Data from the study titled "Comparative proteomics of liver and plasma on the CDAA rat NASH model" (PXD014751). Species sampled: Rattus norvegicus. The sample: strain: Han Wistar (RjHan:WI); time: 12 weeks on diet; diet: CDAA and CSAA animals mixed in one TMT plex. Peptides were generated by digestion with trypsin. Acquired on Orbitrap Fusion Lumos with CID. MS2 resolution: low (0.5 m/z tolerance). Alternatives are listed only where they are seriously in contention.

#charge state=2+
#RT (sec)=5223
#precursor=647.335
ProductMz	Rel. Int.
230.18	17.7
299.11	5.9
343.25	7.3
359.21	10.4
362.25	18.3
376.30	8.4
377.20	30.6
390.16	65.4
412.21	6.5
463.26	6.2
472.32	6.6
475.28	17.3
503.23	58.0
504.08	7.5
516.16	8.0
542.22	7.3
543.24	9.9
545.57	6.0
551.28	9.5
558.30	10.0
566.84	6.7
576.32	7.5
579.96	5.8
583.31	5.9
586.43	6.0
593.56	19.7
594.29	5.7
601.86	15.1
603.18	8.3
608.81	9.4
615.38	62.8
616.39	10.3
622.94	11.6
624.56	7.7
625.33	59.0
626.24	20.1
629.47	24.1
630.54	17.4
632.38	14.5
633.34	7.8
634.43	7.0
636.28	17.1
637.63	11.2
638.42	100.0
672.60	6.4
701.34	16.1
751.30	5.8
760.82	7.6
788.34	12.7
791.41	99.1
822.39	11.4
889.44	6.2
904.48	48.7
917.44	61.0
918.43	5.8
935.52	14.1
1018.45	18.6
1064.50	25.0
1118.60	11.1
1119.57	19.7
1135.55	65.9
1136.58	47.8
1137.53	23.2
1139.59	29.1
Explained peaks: y3 +TTR = 377.20, y7 = 791.41, y8 +L = 904.48, b1 +[TMT6plex]-C[Carbamidomethyl] = 390.16, b2 +L = 503.23, b4 +PT = 701.34, b5 +S = 788.34, b6 +E = 917.44, b7 +T = 1018.45, b8 +T = 1119.57, y3-H2O = 359.21, y5-NH3 = 576.32, b3-NH3 = 583.31, a1 = 362.25, a2 = 475.28, a6 = 889.44, precursor-H2O^2 = 638.42, b2+i = 504.08, b6+i = 918.43
Plausible peptides:
1. [TMT6plex]-C[Carbamidomethyl]LPTSETTR (almost certain)
Modifications: a TMT 6/10/11-plex tag on the N-terminus and carbamidomethylation on C1 | Bond coverage: 7 of 8 | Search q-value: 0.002 | Measured neutral mass: 1292.655 Da | Peptide ends: one end was not made by the enzyme | Stretches of unproven order: P3-T4